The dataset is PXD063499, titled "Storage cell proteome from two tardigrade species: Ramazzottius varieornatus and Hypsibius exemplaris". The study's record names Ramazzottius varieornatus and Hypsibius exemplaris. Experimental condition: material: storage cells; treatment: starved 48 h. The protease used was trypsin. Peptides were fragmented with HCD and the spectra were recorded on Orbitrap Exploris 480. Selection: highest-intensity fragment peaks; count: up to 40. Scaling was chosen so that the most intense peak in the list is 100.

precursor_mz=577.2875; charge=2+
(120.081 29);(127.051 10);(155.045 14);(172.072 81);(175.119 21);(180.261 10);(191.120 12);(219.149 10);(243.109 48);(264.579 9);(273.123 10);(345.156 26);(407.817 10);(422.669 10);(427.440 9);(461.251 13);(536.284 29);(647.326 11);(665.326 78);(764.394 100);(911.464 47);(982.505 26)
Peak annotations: 175.119 = y1+ +R; 536.284 = y4+ +FVD; 665.326 = y5+ +E; 764.394 = y6+ +V; 911.464 = y7+ +F; 982.505 = y8+ +A; 172.072 = b2+ +GN; 243.109 = b3+ +A; 273.123 = y2-NH3+; 155.045 = b2-NH3+; 120.081 = imm(F)
Top candidate: GNAFVEFVDR
Certainty: 99%
Elemental formula: C52H76N14O16
Precursor mass error: +3.5 ppm
Explained intensity: 79%
Bonds covered: 6 of 9
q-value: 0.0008
Protein match: Eukaryotic translation initiation factor 4H (BV898_08463, A0A1W0WQR9)
Protein's organism: Hypsibius exemplaris
Order not shown by the fragments: G1-N2, F7-D9